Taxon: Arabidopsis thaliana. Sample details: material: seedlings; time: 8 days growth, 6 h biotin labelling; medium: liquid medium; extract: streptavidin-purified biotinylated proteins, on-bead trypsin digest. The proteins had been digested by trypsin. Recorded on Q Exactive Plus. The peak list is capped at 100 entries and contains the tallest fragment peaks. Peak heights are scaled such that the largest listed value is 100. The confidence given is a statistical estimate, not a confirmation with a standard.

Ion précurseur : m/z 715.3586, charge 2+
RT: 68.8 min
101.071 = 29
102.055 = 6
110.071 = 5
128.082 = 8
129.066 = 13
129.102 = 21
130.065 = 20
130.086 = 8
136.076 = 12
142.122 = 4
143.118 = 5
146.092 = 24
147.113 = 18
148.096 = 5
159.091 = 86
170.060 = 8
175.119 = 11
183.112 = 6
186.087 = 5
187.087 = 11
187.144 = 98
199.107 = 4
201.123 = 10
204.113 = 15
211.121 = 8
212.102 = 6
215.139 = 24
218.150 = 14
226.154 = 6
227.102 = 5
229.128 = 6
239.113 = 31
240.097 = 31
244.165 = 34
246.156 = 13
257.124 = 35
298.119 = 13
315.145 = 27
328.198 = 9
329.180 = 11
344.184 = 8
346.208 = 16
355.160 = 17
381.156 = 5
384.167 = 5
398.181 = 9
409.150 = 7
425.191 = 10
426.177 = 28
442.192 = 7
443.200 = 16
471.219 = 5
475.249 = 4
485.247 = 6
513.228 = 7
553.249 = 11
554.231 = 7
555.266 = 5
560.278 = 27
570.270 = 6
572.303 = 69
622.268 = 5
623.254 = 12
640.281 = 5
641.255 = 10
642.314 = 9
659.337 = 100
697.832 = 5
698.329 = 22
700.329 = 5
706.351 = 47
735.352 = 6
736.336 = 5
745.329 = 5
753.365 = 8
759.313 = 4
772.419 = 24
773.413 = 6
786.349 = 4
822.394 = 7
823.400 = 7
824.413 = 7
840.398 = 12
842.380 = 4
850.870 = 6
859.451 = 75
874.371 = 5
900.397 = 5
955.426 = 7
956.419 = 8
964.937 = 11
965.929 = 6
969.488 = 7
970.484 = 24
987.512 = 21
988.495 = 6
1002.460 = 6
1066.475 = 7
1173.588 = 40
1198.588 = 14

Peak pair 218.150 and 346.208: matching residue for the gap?
Peak-to-peak difference 128.058; matches glutamine (Q), residue mass 128.059.

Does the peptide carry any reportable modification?
Nope.

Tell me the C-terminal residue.
That is lysine (K).

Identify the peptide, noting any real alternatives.
QQWQSISPEQAK
Conf.: confident, 99%

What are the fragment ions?
147.113 (y1); 218.150 (y2); 346.208 (y3); 475.249 (y4); 572.303 (y5); 659.337 (y6); 772.419 (y7); 859.451 (y8); 987.512 (y9); 1173.588 (y10); 257.124 (b2); 443.200 (b3); 129.102 (y1-H2O); 130.086 (y1-NH3); 201.123 (y2-NH3); 328.198 (y3-H2O); 329.180 (y3-NH3); 642.314 (y6-NH3); 970.484 (y9-NH3); 239.113 (b2-H2O); 240.097 (b2-NH3); 425.191 (b3-H2O); 426.177 (b3-NH3); 553.249 (b4-H2O); 554.231 (b4-NH3); 640.281 (b5-H2O); 753.365 (b6-H2O); 840.398 (b7-H2O); 101.071 (a1); 229.128 (a2); 706.351 (prec-H2O^2); 199.107 (internal-PE-CO); 227.102 (internal-PE); 315.145 (internal-QW); 355.160 (internal-PEQ); 442.192 (internal-SPEQ); 102.055 (immonium E); 159.091 (immonium W)

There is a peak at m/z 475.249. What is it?
That peak, m/z 475.249, is y4: the last 4 residues (EQAK), charge 1+.